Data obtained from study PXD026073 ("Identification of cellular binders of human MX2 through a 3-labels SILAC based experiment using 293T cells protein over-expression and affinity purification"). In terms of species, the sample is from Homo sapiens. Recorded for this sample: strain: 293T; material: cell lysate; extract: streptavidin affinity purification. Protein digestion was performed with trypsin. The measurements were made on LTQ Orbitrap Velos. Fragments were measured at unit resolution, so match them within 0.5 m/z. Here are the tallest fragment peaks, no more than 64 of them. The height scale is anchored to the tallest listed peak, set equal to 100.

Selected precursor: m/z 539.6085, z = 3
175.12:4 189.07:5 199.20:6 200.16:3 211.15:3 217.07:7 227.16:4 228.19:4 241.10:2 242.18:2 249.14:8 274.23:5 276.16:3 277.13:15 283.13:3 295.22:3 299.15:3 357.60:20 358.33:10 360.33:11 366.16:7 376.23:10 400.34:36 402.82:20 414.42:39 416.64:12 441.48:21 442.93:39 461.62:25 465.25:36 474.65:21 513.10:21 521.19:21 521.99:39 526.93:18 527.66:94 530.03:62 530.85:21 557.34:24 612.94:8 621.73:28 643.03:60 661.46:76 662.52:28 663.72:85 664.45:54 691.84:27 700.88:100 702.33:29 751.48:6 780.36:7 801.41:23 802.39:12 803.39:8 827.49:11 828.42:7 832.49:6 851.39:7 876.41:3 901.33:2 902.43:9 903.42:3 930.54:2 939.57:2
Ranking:
1) DTGTEALTPHIWNR(+6) (prob. 0.99)
Elemental formula: C64[13C]6H107N21O23 | Backbone bonds with an ion: 7 of 13 | Species: Homo sapiens | Observed mass: 1615.804 Da
Interpreted peaks: 295.22 y2, 465.25 y7++, 521.99 y8++, 621.73 y10++, 700.88 y12++, 751.48 y13++, 217.07 b2, 274.23 b3, 277.13 y2-H2O, 612.94 y10-H2O++, 691.84 y12-H2O++, 199.20 b2-H2O, 189.07 a2, 557.34 y9++ or b6-H2O